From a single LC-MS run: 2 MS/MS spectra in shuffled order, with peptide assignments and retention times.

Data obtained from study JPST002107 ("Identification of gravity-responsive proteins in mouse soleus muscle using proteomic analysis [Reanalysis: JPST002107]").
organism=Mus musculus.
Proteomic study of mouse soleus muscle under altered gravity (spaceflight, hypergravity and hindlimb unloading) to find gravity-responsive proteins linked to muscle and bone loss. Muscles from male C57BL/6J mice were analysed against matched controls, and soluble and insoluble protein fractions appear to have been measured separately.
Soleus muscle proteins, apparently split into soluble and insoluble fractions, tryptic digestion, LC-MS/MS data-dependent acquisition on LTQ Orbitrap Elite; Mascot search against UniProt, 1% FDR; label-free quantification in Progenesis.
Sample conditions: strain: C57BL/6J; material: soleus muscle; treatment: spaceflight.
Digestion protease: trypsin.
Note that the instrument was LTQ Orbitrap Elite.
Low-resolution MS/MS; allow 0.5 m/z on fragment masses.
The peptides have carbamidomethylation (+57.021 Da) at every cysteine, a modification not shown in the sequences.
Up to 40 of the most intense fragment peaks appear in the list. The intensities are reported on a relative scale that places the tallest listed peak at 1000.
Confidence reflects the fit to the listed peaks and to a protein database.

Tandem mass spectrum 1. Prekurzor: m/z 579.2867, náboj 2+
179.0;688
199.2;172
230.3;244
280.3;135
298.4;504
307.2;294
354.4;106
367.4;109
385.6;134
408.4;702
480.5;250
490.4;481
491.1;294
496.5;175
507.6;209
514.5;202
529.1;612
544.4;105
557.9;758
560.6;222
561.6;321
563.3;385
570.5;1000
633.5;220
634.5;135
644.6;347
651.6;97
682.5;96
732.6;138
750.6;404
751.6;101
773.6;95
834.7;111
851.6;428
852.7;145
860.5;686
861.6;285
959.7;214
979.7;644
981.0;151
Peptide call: TPVSEHVTKC 99%
Peak labels:
179.0;688 "y1"
199.2;172 "b2"
230.3;244 "?"
280.3;135 "b3-H2O"
298.4;504 "b3"
307.2;294 "y2"
354.4;106 "?"
367.4;109 "b4-H2O"
385.6;134 "b4"
408.4;702 "y3"
480.5;250 "y8++"
490.4;481 "b9++ or y4-NH3"
491.1;294 "?"
496.5;175 "b5-H2O"
507.6;209 "y4"
514.5;202 "b5"
529.1;612 "y9++"
544.4;105 "?"
557.9;758 "?"
560.6;222 "?"
561.6;321 "?"
563.3;385 "?"
570.5;1000 "prec-H2O++"
633.5;220 "b6-H2O"
634.5;135 "?"
644.6;347 "y5"
651.6;97 "b6"
682.5;96 "?"
732.6;138 "b7-H2O"
750.6;404 "b7"
751.6;101 "b7 isotope"
773.6;95 "y6"
834.7;111 "?"
851.6;428 "b8"
852.7;145 "b8 isotope"
860.5;686 "y7"
861.6;285 "y7 isotope"
959.7;214 "y8"
979.7;644 "b9"
981.0;151 "?"
Eluted at 19.2 min

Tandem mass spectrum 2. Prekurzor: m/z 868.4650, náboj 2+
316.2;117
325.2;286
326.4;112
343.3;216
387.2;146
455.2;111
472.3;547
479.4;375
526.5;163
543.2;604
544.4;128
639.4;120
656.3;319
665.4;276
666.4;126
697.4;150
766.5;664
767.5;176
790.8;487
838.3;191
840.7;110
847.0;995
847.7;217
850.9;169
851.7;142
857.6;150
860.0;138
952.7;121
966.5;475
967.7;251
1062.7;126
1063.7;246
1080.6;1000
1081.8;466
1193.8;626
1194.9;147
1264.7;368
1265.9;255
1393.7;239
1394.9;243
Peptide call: [Carbamyl]-LSVEALNSLTGEFKGK 85%; something unlisted 15%
Peak labels:
316.2;117 "?"
325.2;286 "b3-H2O"
326.4;112 "?"
343.3;216 "b3"
387.2;146 "?"
455.2;111 "?"
472.3;547 "b4"
479.4;375 "y4"
526.5;163 "?"
543.2;604 "b5"
544.4;128 "b5 isotope"
639.4;120 "?"
656.3;319 "b6"
665.4;276 "y6"
666.4;126 "y6 isotope"
697.4;150 "y13++"
766.5;664 "y7"
767.5;176 "y7 isotope"
790.8;487 "y15++"
838.3;191 "?"
840.7;110 "?"
847.0;995 "?"
847.7;217 "?"
850.9;169 "?"
851.7;142 "?"
857.6;150 "b8"
860.0;138 "?"
952.7;121 "?"
966.5;475 "y9"
967.7;251 "y9 isotope"
1062.7;126 "y10-H2O"
1063.7;246 "?"
1080.6;1000 "y10"
1081.8;466 "y10 isotope"
1193.8;626 "y11"
1194.9;147 "y11 isotope"
1264.7;368 "y12"
1265.9;255 "?"
1393.7;239 "y13"
1394.9;243 "?"
Eluted at 98.8 min